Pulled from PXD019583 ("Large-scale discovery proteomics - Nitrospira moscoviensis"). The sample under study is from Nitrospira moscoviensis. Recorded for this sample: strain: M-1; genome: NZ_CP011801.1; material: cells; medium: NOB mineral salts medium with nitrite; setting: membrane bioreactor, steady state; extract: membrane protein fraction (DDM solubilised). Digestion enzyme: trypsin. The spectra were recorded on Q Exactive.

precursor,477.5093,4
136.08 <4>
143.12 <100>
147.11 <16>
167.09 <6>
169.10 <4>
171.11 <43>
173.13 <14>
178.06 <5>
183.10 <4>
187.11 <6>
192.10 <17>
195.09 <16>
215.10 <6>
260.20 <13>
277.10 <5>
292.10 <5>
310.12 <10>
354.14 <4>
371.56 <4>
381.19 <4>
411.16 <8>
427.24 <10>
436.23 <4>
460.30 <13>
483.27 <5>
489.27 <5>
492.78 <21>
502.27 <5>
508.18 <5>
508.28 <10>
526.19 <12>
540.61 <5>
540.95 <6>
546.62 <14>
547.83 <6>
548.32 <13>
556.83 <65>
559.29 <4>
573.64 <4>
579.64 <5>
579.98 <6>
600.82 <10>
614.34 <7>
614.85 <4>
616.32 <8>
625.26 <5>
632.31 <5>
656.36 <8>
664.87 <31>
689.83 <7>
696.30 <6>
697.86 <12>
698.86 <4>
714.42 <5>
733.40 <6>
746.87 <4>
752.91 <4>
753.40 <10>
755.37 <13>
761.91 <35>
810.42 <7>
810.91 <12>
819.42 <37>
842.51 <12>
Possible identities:
1. VAVDGHTDNRPIRSELK (confident)
Modified residues: none; Calculated mass: 1906.0021 Da; Matched intensity: 69%; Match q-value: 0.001; From protein: Putative Outer membrane protein, OmpA/MotB family (NITMOv2_0198, A0A0K2G6R5); Position in protein: 338-354; Species: Nitrospira moscoviensis; Precursor neutral mass: 1906.008 Da
Peaks accounted for:
a2	143.12
y1	147.11
int. GH-CO	167.09
b2	171.11
int. VD-CO	187.11
int. GH	195.09
int. VD	215.10
y2	260.20
int. DGH	310.12
int. HTD	354.14
y9^3	371.56
int. DGHT	411.16
y12^3	489.27
y13^3	508.28
y14^3	546.62
y9-H2O^2	547.83
y9-NH3^2	548.32
y9^2	556.83
y15^3	579.64
y15^3+i	579.98
y10^2	614.34
y11-NH3^2	656.36
y11^2	664.87
y12^2	733.40
y13-H2O^2	752.91
y13-NH3^2	753.40
y13^2	761.91
y14-H2O^2	810.42
y14-NH3^2	810.91
y14^2	819.42
y7	842.51